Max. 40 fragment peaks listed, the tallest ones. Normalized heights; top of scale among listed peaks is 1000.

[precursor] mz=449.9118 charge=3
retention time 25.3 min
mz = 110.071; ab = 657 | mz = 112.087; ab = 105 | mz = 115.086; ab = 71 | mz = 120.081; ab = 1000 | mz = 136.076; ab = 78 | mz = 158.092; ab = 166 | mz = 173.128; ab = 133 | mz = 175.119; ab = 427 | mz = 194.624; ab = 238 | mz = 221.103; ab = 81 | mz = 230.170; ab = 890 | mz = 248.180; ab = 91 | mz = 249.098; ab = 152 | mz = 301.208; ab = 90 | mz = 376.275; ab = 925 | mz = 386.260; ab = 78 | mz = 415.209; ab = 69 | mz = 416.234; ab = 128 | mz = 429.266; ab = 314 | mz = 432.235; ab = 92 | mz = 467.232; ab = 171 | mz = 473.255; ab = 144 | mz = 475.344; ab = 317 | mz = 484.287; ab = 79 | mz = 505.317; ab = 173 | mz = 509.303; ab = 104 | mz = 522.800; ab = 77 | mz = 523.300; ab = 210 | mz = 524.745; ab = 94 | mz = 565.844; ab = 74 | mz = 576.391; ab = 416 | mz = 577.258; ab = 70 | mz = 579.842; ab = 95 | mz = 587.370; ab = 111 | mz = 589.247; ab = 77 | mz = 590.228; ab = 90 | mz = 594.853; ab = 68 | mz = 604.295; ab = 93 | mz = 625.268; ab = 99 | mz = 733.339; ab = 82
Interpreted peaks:
110.071: imm H
120.081: imm F
230.170: cleaved tag
249.098: b2-NH3
376.275: y1
475.344: y2
576.391: y3
625.268: b6
Peptide call: QHGSNTFTVK(+229.16), moderate, 75%
Observed mass: 1346.714 Da

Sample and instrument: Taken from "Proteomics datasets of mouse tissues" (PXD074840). In terms of species, the sample is from Mus musculus. Conditions of this sample: strain: C57BL/6N; sex: male and female mixed in TMT set. Protease: trypsin. Data were collected with HCD fragmentation on Orbitrap Exploris 240.